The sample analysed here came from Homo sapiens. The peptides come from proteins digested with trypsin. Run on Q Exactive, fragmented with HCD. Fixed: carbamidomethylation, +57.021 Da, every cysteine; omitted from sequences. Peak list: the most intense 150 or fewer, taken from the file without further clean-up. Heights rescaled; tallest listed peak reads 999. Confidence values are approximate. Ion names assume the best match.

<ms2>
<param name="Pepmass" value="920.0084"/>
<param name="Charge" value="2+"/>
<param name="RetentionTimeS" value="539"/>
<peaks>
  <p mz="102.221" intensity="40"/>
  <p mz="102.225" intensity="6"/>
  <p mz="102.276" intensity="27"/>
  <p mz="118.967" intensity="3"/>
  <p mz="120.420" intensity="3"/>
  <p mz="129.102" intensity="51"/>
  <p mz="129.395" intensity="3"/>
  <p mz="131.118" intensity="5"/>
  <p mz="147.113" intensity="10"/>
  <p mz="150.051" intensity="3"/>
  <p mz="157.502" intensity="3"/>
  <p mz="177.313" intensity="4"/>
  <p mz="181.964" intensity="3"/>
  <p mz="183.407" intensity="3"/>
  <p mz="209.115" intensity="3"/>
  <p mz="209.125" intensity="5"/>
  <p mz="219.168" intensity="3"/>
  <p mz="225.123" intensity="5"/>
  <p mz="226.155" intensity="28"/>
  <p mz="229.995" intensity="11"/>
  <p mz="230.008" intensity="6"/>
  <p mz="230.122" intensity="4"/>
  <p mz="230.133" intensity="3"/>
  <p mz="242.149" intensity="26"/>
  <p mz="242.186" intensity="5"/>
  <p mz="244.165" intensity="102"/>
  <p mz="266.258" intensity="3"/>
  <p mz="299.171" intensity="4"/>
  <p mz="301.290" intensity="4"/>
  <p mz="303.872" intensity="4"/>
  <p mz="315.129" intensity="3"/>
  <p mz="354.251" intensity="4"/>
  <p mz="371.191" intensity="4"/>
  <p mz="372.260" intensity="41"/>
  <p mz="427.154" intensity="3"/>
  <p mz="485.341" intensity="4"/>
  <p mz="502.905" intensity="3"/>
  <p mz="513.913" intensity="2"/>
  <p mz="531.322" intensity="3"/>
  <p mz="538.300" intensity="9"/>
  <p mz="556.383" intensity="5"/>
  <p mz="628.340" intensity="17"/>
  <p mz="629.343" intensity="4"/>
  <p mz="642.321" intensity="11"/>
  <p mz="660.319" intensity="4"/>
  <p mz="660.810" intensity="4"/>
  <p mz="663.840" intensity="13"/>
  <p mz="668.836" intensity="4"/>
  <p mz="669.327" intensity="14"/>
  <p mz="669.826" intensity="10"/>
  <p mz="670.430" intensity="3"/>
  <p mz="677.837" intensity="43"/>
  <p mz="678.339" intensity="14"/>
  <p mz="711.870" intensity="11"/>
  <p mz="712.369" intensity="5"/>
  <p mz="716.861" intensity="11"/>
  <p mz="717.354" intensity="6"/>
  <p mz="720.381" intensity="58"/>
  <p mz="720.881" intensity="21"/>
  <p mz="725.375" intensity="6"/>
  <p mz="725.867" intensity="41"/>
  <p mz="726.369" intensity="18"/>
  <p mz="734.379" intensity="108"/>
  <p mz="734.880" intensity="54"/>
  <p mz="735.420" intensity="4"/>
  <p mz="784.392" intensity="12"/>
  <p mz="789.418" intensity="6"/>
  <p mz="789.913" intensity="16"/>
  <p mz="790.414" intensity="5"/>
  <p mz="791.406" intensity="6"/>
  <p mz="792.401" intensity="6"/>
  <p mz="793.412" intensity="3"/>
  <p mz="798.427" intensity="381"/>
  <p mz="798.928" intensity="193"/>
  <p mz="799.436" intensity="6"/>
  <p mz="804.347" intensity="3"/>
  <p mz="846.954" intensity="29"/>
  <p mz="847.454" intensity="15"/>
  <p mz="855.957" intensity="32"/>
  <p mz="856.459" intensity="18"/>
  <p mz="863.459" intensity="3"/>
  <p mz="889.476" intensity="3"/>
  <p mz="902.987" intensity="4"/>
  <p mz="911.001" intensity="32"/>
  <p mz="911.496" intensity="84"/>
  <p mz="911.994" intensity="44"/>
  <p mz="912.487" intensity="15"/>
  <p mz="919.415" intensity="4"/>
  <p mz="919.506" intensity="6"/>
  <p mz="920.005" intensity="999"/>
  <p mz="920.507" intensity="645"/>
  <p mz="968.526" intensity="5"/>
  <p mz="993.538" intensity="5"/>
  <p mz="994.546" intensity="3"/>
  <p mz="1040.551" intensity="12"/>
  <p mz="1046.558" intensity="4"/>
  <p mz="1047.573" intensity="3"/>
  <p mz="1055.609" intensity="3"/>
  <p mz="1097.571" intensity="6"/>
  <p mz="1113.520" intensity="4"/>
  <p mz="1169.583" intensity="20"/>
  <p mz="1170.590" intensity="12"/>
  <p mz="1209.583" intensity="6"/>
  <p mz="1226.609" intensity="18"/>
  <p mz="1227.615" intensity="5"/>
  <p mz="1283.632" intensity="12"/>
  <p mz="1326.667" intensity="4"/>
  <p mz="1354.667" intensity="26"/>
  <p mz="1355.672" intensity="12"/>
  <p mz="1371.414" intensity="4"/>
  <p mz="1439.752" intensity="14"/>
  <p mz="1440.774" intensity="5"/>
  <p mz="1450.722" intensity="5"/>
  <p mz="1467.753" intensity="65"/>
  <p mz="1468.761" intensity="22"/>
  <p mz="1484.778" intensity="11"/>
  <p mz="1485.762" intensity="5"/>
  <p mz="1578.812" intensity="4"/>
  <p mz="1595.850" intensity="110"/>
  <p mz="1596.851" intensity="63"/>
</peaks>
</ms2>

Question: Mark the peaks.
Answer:
147.113,y1 +K
244.165,y2 +P
372.260,y3 +K
485.341,y4 +L
556.383,y5 +A
670.430,y6 +N
1055.609,y9 +KQE
863.459,y14^2+
242.149,b2 +LQ
371.191,b3 +E
784.392,b6 +EQR
1040.551,b8 +KQ
1169.583,b9 +E
1283.632,b10 +N
642.321,b10^2+
1354.667,b11 +A
677.837,b11^2+
1467.753,b12 +L
734.379,b12^2+
1595.850,b13 +K
798.427,b13^2+
846.954,b14^2+ +P
129.102,y1-H2O
226.155,y2-H2O
354.251,y3-H2O
225.123,b2-NH3
668.836,b11-H2O^2+
669.327,b11-NH3^2+
1450.722,b12-NH3
725.375,b12-H2O^2+
725.867,b12-NH3^2+
1578.812,b13-NH3
789.418,b13-H2O^2+
789.913,b13-NH3^2+
1326.667,a11
1439.752,a12
911.001,p-H2O^2+
911.496,p-NH3^2+
920.005,p^2+
242.186,internal-LK
299.171,internal-NAL
315.129,internal-ENA
669.826,b11-NH3^2+ isotope
678.339,b11^2+ isotope
726.369,b12-NH3^2+ isotope
734.880,b12^2+ isotope
790.414,b13-NH3^2+ isotope
798.928,b13^2+ isotope
799.436,b13^2+ 2nd isotope
847.454,b14^2+ isotope
911.994,p-NH3^2+ isotope
920.507,p^2+ isotope
1170.590,b9 isotope
1355.672,b11 isotope
1468.761,b12 isotope
1596.851,b13 isotope

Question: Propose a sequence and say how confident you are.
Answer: {"LQEEQRKQENALKPK": "99%"}

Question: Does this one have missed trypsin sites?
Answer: The peptide has 2, after R6 and K7.

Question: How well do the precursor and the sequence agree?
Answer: Expected m/z 920.0078; deviation +0.7 ppm.